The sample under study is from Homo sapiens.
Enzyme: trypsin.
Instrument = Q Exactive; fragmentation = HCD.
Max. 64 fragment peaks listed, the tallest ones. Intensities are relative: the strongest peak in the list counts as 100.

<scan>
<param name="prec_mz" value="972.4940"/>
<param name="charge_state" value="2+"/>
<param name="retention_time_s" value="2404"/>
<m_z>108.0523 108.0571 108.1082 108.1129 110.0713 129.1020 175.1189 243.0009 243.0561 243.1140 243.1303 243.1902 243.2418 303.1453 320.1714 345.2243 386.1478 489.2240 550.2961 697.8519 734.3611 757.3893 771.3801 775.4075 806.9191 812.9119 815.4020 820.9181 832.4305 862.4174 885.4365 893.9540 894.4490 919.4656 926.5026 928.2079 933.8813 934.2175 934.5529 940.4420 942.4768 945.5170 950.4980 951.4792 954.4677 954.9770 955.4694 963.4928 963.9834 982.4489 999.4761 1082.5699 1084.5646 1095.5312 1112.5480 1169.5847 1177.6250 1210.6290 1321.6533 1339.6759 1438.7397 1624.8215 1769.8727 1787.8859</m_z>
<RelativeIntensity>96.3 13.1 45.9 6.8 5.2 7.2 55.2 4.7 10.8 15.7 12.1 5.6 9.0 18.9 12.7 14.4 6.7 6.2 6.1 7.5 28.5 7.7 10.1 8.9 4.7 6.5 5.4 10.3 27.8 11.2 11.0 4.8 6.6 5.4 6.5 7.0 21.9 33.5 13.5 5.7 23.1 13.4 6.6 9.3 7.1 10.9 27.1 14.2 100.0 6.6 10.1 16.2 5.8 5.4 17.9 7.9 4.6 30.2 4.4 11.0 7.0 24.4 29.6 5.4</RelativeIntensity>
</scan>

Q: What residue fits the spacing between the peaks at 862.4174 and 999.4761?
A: The interval measures 137.0587 and matches histidine (H), residue mass 137.0589.

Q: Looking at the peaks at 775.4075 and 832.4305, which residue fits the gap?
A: The spacing comes out at 57.0230. That corresponds to glycine (G), residue mass 57.0215.

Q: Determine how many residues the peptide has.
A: Residue count: 15.

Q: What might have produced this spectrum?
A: YRWVEQHLGPQFVER (confidence 99%)

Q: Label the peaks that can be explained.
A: 175.1189 = y1, 550.2961 = y4, 775.4075 = y6, 832.4305 = y7, 945.5170 = y8, 1082.5699 = y9, 1210.6290 = y10, 1339.6759 = y11, 1438.7397 = y12, 1624.8215 = y13, 812.9119 = y13²⁺, 320.1714 = b2, 734.3611 = b5, 862.4174 = b6, 999.4761 = b7, 1169.5847 = b9, 697.8519 = b11²⁺, 771.3801 = b12²⁺, 820.9181 = b13²⁺, 1769.8727 = b14, 885.4365 = b14²⁺, 757.3893 = y6-H2O, 815.4020 = y7-NH3, 1321.6533 = y11-H2O, 303.1453 = b2-NH3, 489.2240 = b3-NH3, 982.4489 = b7-NH3, 1095.5312 = b8-NH3, 963.4928 = precursor-H2O²⁺, 963.9834 = precursor-NH3²⁺, 110.0713 = immonium H